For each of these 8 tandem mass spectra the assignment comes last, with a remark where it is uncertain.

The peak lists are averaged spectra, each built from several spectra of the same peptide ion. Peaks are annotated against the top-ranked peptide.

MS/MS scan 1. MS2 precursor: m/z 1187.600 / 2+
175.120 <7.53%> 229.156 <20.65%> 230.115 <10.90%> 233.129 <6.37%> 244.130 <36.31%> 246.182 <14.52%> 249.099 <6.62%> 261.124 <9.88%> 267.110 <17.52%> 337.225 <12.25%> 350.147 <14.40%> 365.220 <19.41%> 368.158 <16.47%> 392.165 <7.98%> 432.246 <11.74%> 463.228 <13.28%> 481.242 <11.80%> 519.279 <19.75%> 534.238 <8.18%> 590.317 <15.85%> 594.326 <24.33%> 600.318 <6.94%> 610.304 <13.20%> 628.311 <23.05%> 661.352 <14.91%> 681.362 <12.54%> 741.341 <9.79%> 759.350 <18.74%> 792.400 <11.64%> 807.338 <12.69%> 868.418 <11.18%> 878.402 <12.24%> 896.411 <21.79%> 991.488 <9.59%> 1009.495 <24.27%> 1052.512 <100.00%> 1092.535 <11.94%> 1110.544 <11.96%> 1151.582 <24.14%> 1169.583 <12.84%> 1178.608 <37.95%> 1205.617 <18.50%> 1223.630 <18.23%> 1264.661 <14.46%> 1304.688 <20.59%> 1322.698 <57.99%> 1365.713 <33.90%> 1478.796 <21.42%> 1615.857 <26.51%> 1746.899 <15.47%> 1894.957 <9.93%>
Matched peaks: 246.182 = y2 +VK, 432.246 = y4 +GE, 519.279 = y5 +S, 590.317 = y6 +A, 661.352 = y7 +A, 792.400 = y8 +M, 1052.512 = y10 +PY, 1151.582 = y11 +V, 1264.661 = y12 +L, 1365.713 = y13 +T, 1478.796 = y14 +L, 1615.857 = y15 +H, 1746.899 = y16 +M, 267.110 = b2 +EH, 368.158 = b3 +T, 481.242 = b4 +L, 628.311 = b5 +F, 759.350 = b6 +M, 896.411 = b7 +H, 1009.495 = b8 +L, 1110.544 = b9 +T, 1223.630 = b10 +L, 1322.698 = b11 +V, 229.156 = y2-17, 249.099 = b2-18, 350.147 = b3-18, 463.228 = b4-18, 610.304 = b5-18, 741.341 = b6-18, 878.402 = b7-18, 991.488 = b8-18, 1092.535 = b9-18, 1205.617 = b10-18, 1304.688 = b11-18, 600.318 = a5, 868.418 = a7, 1178.608 = p-18(2+), 230.115 = int(AAS), 233.129 = int(PY-28), 261.124 = int(PY), 392.165 = int(PYM), 534.238 = int(PYMAA)
Call: EHTLFMHLTLVPYMAASGEVK, 99%

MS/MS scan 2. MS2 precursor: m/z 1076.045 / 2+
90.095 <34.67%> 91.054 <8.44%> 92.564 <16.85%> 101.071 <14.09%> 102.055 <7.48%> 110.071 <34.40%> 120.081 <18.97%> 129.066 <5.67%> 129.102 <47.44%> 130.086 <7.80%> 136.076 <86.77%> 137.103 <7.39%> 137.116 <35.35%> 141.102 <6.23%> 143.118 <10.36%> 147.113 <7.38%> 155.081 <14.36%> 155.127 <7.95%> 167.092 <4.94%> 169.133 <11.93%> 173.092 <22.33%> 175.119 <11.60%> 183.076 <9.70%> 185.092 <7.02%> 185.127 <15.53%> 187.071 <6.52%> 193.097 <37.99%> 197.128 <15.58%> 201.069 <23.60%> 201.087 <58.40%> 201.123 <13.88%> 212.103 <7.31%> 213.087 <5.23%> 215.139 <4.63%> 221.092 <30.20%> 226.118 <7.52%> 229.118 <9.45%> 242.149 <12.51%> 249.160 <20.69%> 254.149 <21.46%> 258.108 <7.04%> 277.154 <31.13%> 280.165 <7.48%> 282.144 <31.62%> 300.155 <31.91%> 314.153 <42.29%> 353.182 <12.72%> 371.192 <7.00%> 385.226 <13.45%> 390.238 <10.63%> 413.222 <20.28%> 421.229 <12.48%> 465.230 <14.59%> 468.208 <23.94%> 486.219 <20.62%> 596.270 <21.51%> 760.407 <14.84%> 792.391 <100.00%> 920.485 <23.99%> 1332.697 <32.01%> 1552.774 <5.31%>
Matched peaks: 147.113 = y1 +K, 465.230 = y5, 596.270 = y6 +M, 792.391 = y8 +PV, 920.485 = y9 +K, 1332.697 = y13, 1552.774 = y15 +GY, 201.087 = b2 +EA, 300.155 = b3 +V, 371.192 = b4 +A, 486.219 = b5 +D, 129.102 = y1-18, 130.086 = y1-17, 183.076 = b2-18, 282.144 = b3-18, 353.182 = b4-18, 468.208 = b5-18, 102.055 = a1, 173.092 = a2, 169.133 = int(PV-28), 187.071 = int(AD), 193.097 = int(GY-28), 197.128 = int(PV), 201.069 = int(PC), 201.123 = int(DI-28), 221.092 = int(GY), 229.118 = int(DI), 242.149 = int(AVA), 314.153 = int(PCI), 413.222 = int(PCIV), 136.076 = Imm-Y
Call: EAVADIGYPCIVKPVMSSSGK, 99%

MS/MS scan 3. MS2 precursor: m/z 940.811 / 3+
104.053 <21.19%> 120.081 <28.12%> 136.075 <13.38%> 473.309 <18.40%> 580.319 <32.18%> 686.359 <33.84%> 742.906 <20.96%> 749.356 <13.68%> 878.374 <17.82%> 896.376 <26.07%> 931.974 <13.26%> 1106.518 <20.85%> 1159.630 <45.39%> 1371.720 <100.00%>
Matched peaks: 473.309 = y4, 1159.630 = y10, 580.319 = y10(2+), 1371.720 = y12 +PD, 686.359 = y12(2+), 742.906 = y13(2+) +L, 896.376 = b8, 1106.518 = b10 +PL, 878.374 = b8-18, 104.053 = Imm-M, 120.081 = Imm-F
Call: EFTMTQSAPLMVLPDPDEFVVVQVK, 90%

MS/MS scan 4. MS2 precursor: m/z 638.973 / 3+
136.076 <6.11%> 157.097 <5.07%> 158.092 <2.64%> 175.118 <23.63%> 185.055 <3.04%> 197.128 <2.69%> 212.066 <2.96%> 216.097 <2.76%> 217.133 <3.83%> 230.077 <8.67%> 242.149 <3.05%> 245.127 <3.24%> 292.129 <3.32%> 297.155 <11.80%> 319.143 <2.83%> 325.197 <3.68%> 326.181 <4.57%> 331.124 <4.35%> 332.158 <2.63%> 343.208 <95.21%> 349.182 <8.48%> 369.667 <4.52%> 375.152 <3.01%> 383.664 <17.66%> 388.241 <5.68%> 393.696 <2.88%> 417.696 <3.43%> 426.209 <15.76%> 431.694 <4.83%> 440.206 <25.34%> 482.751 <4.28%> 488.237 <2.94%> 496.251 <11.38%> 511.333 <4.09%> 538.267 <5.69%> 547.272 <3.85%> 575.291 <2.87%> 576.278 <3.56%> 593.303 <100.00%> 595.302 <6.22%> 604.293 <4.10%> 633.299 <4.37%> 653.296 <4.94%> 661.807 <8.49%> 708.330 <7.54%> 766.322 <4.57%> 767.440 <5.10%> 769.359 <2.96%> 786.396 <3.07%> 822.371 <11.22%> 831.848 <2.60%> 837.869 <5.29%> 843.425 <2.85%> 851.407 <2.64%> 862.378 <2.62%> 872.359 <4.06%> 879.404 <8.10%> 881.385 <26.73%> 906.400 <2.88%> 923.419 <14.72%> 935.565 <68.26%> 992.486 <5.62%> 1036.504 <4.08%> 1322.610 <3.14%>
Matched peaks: 175.118 = y1 +R, 349.182 = y3 +SS, 496.251 = y4 +F, 593.303 = y5 +P, 297.155 = y5(2+), 708.330 = y6 +D, 822.371 = y7 +N, 923.419 = y8 +T, 1036.504 = y9 +L, 786.396 = y13(2+), 843.425 = y14(2+) +N, 230.077 = b2 +DN, 319.143 = b5(2+) +NHR, 766.322 = b6 +E, 383.664 = b6(2+), 879.404 = b7 +L, 440.206 = b7(2+), 992.486 = b8 +L, 547.272 = b9(2+) +T, 604.293 = b10(2+) +N, 1322.610 = b11 +D, 661.807 = b11(2+), 158.092 = y1-17, 245.127 = y2-17, 332.158 = y3-17, 576.278 = y5-17, 906.400 = y8-17, 212.066 = b2-18, 375.152 = b6-17(2+), 862.378 = b7-17, 431.694 = b7-17(2+), 488.237 = b8-17(2+), 538.267 = b9-18(2+), 653.296 = b11-17(2+), 851.407 = a7, 633.299 = p-17(3+), 216.097 = int(TN), 331.124 = int(TND)
Call: DNNHRELLTNDPFSSR, 99%

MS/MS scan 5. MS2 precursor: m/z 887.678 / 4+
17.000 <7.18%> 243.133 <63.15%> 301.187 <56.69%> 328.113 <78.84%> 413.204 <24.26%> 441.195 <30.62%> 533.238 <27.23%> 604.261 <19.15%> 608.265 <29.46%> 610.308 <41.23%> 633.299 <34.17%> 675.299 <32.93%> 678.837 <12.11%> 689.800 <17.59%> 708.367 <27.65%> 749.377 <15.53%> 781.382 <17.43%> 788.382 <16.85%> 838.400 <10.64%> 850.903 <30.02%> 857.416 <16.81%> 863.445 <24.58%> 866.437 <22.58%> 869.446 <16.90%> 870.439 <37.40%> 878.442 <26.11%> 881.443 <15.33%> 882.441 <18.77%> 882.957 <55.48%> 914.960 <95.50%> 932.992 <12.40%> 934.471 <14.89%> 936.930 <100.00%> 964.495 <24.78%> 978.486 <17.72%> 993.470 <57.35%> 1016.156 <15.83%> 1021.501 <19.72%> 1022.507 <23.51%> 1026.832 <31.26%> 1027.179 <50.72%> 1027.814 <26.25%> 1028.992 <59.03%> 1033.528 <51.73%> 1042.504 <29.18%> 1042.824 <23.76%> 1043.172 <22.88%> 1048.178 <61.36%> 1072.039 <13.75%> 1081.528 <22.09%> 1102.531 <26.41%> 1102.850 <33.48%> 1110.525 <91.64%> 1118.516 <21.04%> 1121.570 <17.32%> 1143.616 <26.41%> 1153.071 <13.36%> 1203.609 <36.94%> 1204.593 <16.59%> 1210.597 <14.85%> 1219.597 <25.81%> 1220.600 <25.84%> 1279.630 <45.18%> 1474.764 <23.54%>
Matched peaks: 781.382 = y14(2+), 866.437 = y16(2+) +GL, 914.960 = y17(2+) +P, 610.308 = y17(3+), 964.495 = y18(2+) +V, 1153.071 = y21(2+) +YVD, 1203.609 = y22(2+) +T, 1048.178 = y29(3+), 1102.531 = y30(3+) +Y, 243.133 = b2 +EI, 678.837 = y12-17(2+), 749.377 = y14-64(2+), 857.416 = y16-18(2+), 882.957 = y17-64(2+), 1028.992 = b19-17(2+), 1102.850 = y30(3+) isotope
Call: EIYPNGTETHTYVDVPGLSTM[Oxidation]LEGASRPGHFR, 90%

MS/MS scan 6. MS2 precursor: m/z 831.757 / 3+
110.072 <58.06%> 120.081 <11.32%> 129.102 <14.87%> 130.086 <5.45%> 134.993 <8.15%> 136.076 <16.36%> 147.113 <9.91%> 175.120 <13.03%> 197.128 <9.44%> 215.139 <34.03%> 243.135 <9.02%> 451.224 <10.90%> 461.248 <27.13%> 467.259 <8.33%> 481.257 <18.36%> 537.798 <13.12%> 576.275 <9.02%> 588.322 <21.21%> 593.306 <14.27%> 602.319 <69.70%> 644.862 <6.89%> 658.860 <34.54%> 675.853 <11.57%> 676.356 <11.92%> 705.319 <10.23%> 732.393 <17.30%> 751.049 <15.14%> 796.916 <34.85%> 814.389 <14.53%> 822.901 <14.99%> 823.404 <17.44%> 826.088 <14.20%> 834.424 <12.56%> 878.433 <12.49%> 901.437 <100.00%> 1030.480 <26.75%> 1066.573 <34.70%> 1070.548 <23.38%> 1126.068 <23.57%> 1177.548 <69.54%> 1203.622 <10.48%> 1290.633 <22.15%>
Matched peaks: 175.120 = y1 +R, 461.248 = y4 +GQT, 576.275 = y5 +D, 705.319 = y6 +E, 901.437 = y8 +PV, 451.224 = y8(2+), 1030.480 = y9 +E, 1177.548 = y10 +F, 1290.633 = y11 +I, 1126.068 = y20(2+), 751.049 = y20(3+), 243.135 = b2 +EL, 1066.573 = b10, 1203.622 = b11 +H, 602.319 = b11(2+), 658.860 = b12(2+) +I, 732.393 = b13(2+) +F, 796.916 = b14(2+) +E, 215.139 = a2, 826.088 = p-17(3+), 197.128 = int(PV), 110.072 = Imm-H, 120.081 = Imm-F
Call: ELPTGRPAMLHIFEPVEDGQTR, 90%

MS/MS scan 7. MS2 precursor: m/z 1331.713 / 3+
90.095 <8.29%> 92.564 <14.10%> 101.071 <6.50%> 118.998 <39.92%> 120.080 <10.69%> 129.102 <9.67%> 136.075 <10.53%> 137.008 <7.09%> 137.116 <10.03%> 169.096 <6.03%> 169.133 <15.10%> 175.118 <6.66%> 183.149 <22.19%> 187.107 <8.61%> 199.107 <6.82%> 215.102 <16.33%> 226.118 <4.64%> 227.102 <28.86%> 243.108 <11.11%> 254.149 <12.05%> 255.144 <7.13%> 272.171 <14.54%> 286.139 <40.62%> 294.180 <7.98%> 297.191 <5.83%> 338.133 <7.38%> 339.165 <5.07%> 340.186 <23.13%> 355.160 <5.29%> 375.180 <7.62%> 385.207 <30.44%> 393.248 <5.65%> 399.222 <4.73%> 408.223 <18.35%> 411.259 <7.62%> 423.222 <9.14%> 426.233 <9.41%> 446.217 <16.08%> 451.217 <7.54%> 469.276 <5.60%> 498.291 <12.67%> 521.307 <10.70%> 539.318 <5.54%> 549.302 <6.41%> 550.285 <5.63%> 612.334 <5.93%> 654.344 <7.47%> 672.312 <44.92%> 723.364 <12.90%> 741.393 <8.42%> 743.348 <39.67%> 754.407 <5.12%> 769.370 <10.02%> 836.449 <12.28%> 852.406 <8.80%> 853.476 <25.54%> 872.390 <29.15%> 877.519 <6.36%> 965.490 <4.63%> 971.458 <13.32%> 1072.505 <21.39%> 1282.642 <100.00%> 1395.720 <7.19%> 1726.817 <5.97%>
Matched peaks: 175.118 = y1 +R, 272.171 = y2 +P, 375.180 = y3 +C, 446.217 = y4 +A, 672.312 = y6 +PE, 743.348 = y7 +A, 872.390 = y8 +E, 971.458 = y9 +V, 1072.505 = y10 +T, 1282.642 = y12 +PI, 1395.720 = y13 +L, 1726.817 = y16 +DDT, 215.102 = b2 +DV, 286.139 = b3 +A, 385.207 = b4 +V, 498.291 = b5 +L, 612.334 = b6 +N, 853.476 = b8 +QL, 255.144 = y2-17, 723.364 = b7-17, 836.449 = b8-17, 187.107 = a2, 169.096 = int(AP), 199.107 = int(PE-28), 226.118 = int(QP), 227.102 = int(PE), 243.108 = int(NQ), 254.149 = int(PVG), 340.186 = int(PEI), 355.160 = int(QPE), 411.259 = int(PITV), 426.233 = int(PVGAT), 469.276 = int(LNQL), 539.318 = int(PVGATI), 101.071 = Imm-Q
Call: DVAVLNQLPLVQPEIVPVGATIDDTLPITVEAPEACPR, 90%

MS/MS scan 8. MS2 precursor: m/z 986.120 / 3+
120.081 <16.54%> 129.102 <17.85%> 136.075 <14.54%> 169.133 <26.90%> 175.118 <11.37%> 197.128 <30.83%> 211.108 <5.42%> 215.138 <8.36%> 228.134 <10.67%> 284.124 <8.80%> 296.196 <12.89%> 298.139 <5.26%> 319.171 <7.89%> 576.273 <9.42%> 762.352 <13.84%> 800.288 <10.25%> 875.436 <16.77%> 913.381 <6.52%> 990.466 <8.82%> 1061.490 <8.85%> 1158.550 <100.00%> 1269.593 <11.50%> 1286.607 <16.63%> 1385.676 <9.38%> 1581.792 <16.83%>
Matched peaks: 175.118 = y1 +R, 319.171 = y3 +SG, 576.273 = y5 +QE, 762.352 = y6 +W, 875.436 = y7 +L, 990.466 = y8 +D, 1061.490 = y9 +A, 1158.550 = y10 +P, 1286.607 = y11 +Q, 1385.676 = y12 +V, 1581.792 = y14 +PV, 800.288 = b8, 1269.593 = y11-17, 169.133 = int(PV-28), 197.128 = int(PV), 228.134 = int(VQ), 284.124 = int(PAD), 296.196 = int(PVV)
Call: E[Glu->pyro-Glu]EMNN[Deamidated]AGAIEVSM[Oxidation]PVVQPADLWQESGR, 50% / E[Glu->pyro-Glu]EMN[Deamidated]NAGAIEVSM[Oxidation]PVVQPADLWQESGR, 45%

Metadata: Source species: Escherichia coli. Fragment ions were generated by HCD.